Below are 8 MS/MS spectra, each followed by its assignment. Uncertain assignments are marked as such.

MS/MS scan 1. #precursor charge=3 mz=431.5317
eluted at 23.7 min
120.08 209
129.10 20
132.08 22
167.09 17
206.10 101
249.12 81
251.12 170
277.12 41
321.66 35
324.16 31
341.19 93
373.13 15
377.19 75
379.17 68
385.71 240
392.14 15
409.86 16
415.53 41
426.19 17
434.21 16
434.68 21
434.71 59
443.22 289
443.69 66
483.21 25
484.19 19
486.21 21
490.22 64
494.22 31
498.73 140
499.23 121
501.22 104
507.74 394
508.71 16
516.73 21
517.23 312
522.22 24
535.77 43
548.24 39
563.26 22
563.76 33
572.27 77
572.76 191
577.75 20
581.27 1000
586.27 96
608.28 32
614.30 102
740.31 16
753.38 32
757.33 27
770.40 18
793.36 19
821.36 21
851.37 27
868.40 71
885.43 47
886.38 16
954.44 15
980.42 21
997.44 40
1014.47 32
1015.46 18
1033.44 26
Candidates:
#1 MFEDRLC[+57.0215]H[+57.0215]K, 75%
Observed mass: 1291.573 Da
Fragment assignments:
341.19	y2
501.22	y3
614.30	y4
770.40	y5
385.71	y5 2+
885.43	y6
443.22	y6 2+
1014.47	y7
507.74	y7 2+
581.27	y8 2+
129.10	y1-H2O
324.16	y2-NH3
483.21	y3-H2O
484.19	y3-NH3
753.38	y5-NH3
377.19	y5-NH3 2+
868.40	y6-NH3
434.21	y6-H2O 2+
434.71	y6-NH3 2+
997.44	y7-NH3
498.73	y7-H2O 2+
499.23	y7-NH3 2+
572.27	y8-H2O 2+
572.76	y8-NH3 2+
251.12	a2
249.12	internal-FE-CO
277.12	internal-FE
392.14	internal-FED
548.24	internal-FEDR
120.08	Imm-F

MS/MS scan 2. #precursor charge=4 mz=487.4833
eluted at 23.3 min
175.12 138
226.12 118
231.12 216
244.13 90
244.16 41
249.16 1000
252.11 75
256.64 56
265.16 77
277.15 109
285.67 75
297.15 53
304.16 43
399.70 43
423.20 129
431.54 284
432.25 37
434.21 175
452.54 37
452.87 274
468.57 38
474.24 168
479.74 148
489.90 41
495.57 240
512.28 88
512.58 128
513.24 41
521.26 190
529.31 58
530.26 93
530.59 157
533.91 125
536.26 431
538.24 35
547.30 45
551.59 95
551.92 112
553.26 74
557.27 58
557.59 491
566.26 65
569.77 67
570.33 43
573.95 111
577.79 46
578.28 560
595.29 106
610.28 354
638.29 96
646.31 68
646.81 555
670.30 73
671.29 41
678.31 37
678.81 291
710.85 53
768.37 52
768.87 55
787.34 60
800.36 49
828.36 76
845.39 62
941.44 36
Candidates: unidentified
Observed mass: 1945.904 Da

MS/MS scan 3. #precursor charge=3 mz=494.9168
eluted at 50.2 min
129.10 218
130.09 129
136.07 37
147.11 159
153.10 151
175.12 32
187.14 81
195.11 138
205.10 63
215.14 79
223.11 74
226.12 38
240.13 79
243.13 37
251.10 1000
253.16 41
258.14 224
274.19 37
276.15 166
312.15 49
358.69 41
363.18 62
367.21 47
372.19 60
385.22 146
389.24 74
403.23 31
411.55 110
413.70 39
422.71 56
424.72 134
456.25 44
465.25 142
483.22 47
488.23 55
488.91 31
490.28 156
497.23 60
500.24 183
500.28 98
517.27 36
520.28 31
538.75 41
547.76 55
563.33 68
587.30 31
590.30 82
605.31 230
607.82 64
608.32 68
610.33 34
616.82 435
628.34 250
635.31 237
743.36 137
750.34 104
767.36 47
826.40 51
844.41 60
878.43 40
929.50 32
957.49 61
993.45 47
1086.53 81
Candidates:
#1 LDLRDDKDTIEK with a sodium ion in place of a proton (+21.982 Da); the site is not settled, 90%
Observed mass: 1481.729 Da
Fragment assignments:
147.11	y1
276.15	y2
389.24	y3
490.28	y4
605.31	y5
367.21	y6 2+
424.72	y7 2+
616.82	y10 2+
411.55	y10 3+
251.10	b2
520.28	b4
635.31	b5
750.34	b6
878.43	b7
993.45	b8
497.23	b8 2+
547.76	b9 2+
129.10	y1-H2O
130.09	y1-NH3
258.14	y2-H2O
587.30	y5-H2O
358.69	y6-NH3 2+
607.82	y10-H2O 2+
608.32	y10-NH3 2+
488.23	b8-H2O 2+
538.75	b9-H2O 2+
223.11	a2
488.91	precursor-H2O 3+
187.14	internal-TI-CO
215.14	internal-TI
243.13	internal-IE
385.22	internal-LRD
500.24	internal-LRDD

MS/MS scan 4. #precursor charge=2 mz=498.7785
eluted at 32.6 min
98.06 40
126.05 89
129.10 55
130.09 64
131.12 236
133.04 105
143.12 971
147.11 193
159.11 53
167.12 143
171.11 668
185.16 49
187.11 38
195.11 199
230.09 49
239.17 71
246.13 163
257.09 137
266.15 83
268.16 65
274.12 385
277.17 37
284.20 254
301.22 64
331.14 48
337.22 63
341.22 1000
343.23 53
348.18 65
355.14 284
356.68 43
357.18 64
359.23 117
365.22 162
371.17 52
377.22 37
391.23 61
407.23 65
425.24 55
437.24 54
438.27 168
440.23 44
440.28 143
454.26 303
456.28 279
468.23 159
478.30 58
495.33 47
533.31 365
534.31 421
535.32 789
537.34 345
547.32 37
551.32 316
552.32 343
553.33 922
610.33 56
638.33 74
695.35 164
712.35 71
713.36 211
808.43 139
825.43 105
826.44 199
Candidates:
#1 AVLC[+57.0215]PPP[+15.9949]VK, 40%
#2 AVLC[+57.0215]PP[+15.9949]PVK, 25%
#3 AVLC[+57.0215]P[+15.9949]PPVK, 5%
The peaks do not settle the modification site.
Observed mass: 995.542 Da
Fragment assignments (top candidate):
147.11	y1
359.23	y3
456.28	y4
553.33	y5
277.17	y5 2+
713.36	y6
357.18	y6 2+
826.44	y7
171.11	b2
284.20	b3
638.33	b6
129.10	y1-H2O
130.09	y1-NH3
341.22	y3-H2O
438.27	y4-H2O
143.12	a2
610.33	a6
355.14	internal-C[+57.0215]PP
371.17	internal-LC[+57.0215]P
407.23	internal-PPP[+15.9949]V
468.23	internal-LC[+57.0215]PP
133.04	Imm-C(cam)

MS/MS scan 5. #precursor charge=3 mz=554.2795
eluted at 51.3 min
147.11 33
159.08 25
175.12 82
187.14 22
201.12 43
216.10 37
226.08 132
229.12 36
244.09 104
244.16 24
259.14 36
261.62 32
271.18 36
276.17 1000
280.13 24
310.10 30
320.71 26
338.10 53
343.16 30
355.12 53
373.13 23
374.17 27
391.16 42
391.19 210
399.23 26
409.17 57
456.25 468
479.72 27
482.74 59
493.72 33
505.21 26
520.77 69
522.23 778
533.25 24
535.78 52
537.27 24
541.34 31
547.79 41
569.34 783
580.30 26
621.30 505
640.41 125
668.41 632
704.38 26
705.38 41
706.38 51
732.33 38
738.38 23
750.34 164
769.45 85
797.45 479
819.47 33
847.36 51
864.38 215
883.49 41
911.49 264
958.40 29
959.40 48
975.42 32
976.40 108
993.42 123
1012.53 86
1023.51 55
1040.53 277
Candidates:
#1 IRADIVENQ[+0.9840]VMDTR, 99%
PTMs: deamidation on Q9 | Mass error: -5.0 ppm | Protein's organism: Mus musculus | Observed mass: 1659.817 Da
Fragment assignments:
175.12	y1
276.17	y2
391.19	y3
522.23	y4
261.62	y4 2+
621.30	y5
750.34	y6
864.38	y7
993.42	y8
456.25	b4
569.34	b5
668.41	b6
797.45	b7
399.23	b7 2+
911.49	b8
1040.53	b9
520.77	b9 2+
259.14	y2-NH3
374.17	y3-NH3
505.21	y4-NH3
732.33	y6-H2O
847.36	y7-NH3
975.42	y8-H2O
976.40	y8-NH3
1023.51	b9-NH3
541.34	a5
640.41	a6
769.45	a7
883.49	a8
1012.53	a9
201.12	internal-DI-CO
216.10	internal-EN-CO
226.08	internal-EN-H2O
229.12	internal-DI
244.09	internal-EN
343.16	internal-VEN
355.12	internal-ENQ[+0.9840]-H2O
373.13	internal-ENQ[+0.9840]

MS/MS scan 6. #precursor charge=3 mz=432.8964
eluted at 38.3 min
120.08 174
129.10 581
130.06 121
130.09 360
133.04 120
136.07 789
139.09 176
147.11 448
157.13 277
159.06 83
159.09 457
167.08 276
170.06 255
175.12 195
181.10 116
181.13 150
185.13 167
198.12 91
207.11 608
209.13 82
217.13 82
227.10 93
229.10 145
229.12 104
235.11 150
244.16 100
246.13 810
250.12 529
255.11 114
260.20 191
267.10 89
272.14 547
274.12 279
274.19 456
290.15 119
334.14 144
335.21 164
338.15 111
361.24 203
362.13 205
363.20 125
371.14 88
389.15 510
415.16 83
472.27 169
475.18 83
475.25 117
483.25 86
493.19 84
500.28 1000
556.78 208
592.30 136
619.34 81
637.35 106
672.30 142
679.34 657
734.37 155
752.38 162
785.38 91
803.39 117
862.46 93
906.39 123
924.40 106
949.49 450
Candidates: no confident match
Observed mass: 1295.667 Da

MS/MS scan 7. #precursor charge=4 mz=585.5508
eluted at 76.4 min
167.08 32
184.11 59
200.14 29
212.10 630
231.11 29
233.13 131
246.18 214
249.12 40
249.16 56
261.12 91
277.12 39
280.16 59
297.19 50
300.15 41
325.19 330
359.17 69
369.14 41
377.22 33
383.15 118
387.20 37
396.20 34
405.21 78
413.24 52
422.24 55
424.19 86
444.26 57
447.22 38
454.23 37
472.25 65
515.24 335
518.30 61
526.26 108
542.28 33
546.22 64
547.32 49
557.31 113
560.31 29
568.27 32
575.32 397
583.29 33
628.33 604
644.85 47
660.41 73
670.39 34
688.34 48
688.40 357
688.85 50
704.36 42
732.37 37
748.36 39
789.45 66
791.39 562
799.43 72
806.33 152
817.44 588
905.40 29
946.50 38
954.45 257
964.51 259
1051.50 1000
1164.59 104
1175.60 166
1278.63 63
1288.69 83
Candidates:
#1 KFELGLEFPNLPYYIDGD[-18.0106]VK, 55%
#2 KFELGLEFPNLPYYID[-18.0106]GDVK, 35%
The peaks do not settle the modification site.
Protein's organism: Schistosoma japonicum | Observed mass: 2338.174 Da
Fragment assignments (top candidate):
246.18	y2
515.24	y5
628.33	y6
791.39	y7
396.20	y7 2+
954.45	y8
1051.50	y9
526.26	y9 2+
1164.59	y10
1278.63	y11
688.34	y12 2+
405.21	b3
518.30	b4
575.32	b5
688.40	b6
817.44	b7
964.51	b8
1175.60	b10
1288.69	b11
644.85	b11 2+
325.19	y3-H2O
249.12	y5-H2O 2+
387.20	b3-H2O
557.31	b5-H2O
670.39	b6-H2O
799.43	b7-H2O
946.50	b8-H2O
377.22	a3
547.32	a5
660.41	a6
789.45	a7
184.11	internal-PN-CO
212.10	internal-PN
233.13	internal-PY-CO
261.12	internal-PY
277.12	internal-FE
300.15	internal-ELG
359.17	internal-FPN
369.14	internal-DGD[-18.0106]V
383.15	internal-IDGD[-18.0106]
413.24	internal-ELGL
422.24	internal-PNLP
424.19	internal-PYY
447.22	internal-FELG
472.25	internal-FPNL
748.36	internal-PNLPYY
688.85	y12 2+ isotope

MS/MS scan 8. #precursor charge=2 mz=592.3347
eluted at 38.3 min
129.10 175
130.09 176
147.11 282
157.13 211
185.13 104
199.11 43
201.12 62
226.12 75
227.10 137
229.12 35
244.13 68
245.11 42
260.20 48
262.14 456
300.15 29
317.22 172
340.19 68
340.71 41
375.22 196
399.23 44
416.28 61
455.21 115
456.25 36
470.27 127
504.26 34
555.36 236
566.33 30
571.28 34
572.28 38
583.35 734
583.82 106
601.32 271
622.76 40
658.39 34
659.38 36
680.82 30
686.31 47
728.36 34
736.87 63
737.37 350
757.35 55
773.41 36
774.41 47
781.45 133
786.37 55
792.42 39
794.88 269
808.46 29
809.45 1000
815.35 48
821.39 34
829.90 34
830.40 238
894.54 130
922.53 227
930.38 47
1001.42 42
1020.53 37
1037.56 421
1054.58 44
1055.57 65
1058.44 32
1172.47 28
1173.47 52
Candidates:
#1 RIEAIPQ[+0.9840]IDK, 99%
PTMs: deamidation on Q7 | Mass error: -5.1 ppm | Protein's organism: Schistosoma japonicum | Observed mass: 1182.655 Da
Fragment assignments:
147.11	y1
262.14	y2
375.22	y3
504.26	y4
601.32	y5
399.23	b3
470.27	b4
583.35	b5
340.71	b6 2+
809.45	b7
922.53	b8
1037.56	b9
129.10	y1-H2O
130.09	y1-NH3
244.13	y2-H2O
245.11	y2-NH3
566.33	b5-NH3
792.42	b7-NH3
1020.53	b9-NH3
555.36	a5
781.45	a7
894.54	a8
583.82	precursor-NH3 2+
157.13	internal-AI-CO
185.13	internal-AI
199.11	internal-PQ[+0.9840]-CO
201.12	internal-ID-CO
227.10	internal-PQ[+0.9840]
229.12	internal-ID
340.19	internal-IPQ[+0.9840]
455.21	internal-PQ[+0.9840]ID

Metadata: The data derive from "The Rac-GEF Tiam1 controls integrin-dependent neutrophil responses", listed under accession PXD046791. Organism(s): Mus musculus. The study asks how the Rac-GEF Tiam1 controls neutrophil adhesion, migration and effector responses. Proteins binding nucleotide-free GST-Rac1-G15A were pulled down from fMLP-stimulated wild type and Tiam1 knockout mouse neutrophils and identified by mass spectrometry. Sample conditions: material: neutrophils; treatment: fMLP; bait GST-Rac1-G15A; extract: GST-Rac1-G15A pull-down, high-pH reversed-phase fractions. Peptides were generated by digestion with trypsin. Mass spectrometer Orbitrap Fusion Lumos, fragmentation HCD.